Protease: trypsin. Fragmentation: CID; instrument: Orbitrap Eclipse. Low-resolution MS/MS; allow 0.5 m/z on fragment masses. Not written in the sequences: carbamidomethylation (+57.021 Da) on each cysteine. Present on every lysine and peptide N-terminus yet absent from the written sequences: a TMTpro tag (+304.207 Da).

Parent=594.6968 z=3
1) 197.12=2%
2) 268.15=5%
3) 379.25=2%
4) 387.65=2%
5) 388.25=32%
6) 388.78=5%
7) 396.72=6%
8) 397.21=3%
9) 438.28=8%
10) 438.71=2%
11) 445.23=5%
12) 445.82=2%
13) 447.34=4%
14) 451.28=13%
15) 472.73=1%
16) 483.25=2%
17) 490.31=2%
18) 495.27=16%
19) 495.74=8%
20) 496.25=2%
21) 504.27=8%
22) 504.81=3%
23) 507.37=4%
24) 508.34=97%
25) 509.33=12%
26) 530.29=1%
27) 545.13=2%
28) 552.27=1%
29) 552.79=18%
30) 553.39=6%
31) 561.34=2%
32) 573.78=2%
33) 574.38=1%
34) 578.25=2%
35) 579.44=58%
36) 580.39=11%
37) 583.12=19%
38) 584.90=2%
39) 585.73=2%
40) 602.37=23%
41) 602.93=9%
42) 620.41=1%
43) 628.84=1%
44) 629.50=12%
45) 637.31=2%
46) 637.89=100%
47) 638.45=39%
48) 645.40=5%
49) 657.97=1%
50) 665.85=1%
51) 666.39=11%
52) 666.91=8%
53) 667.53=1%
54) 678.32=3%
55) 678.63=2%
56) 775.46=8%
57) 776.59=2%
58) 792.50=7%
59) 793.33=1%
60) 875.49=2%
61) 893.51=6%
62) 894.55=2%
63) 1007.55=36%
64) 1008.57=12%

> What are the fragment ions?
388.25: y_5²⁺, 438.28: b_5-H2O²⁺, 445.23: y_6²⁺, 447.34: b_5²⁺, 451.28: y_1, 490.31: y_2-H2O, 495.27: b_6-H2O²⁺, 504.27: b_6²⁺ or a_2, 508.34: y_2, 509.33: y_2 13C, 552.79: b_7²⁺, 579.44: y_3, 580.39: y_3 13C, 602.37: b_8²⁺, 637.89: b_9²⁺, 645.40: b_3, 666.39: b_10²⁺, 678.32: y_4, 775.46: y_5, 776.59: y_5 13C, 792.50: b_4, 793.33: b_4 13C, 893.51: b_5, 894.55: b_5 13C, 1007.55: b_6, 1008.57: b_6 13C

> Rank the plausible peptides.
LNLFTNPVAGK
Confidence: very high
Lower-ranked matches: nothing close

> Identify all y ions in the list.
y1, y2, y3, y4, y5 and y6.

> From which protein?
4-carboxymuconolactone decarboxylase domain/alkylhydroperoxidase AhpD family core domain protein (KY5_3316c, A0A291QA64), residues 5 to 15.

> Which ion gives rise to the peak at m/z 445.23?
That's y_6²⁺ at m/z 445.23, in other words the last 6 residues (NPVAGK), charge 2+.

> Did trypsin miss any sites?
It has none.